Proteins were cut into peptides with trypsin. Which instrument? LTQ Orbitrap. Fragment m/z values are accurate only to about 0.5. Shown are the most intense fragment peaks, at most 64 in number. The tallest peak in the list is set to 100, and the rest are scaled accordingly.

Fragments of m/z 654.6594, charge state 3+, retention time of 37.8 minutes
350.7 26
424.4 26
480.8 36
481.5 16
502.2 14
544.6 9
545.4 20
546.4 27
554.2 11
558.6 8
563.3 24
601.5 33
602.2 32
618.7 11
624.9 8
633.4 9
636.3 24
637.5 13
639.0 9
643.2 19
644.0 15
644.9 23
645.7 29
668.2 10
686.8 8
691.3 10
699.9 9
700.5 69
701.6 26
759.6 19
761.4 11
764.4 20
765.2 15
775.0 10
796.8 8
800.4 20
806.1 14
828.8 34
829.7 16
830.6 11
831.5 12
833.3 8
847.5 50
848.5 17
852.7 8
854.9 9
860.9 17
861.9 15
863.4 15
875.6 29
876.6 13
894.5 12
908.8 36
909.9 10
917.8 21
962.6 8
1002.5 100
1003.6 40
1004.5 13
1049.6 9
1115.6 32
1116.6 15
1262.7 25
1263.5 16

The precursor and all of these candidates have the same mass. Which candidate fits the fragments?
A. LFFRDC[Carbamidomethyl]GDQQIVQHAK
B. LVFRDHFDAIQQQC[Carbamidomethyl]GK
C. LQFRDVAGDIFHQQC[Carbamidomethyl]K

C, which is LQFRDVAGDIFHQQC[Carbamidomethyl]K. Per candidate, the matched b and y ions number 3 for A, 3 for B and 19 for C.

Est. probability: 99%
Peak labels:
350.7  y5^2+
424.4  y6^2+
480.8  y7^2+
545.4  b4
558.6  b10^2+
563.3  y4
602.2  y10^2+
700.5  b12^2+
764.4  b13^2+
828.8  b14^2+
847.5  y6
848.5  y6 isotope
852.7  y14-17^2+
860.9  y14^2+
908.8  b15^2+
1002.5  b9
1003.6  b9 isotope
1115.6  b10
1116.6  b10 isotope
1262.7  b11
1263.5  b11 isotope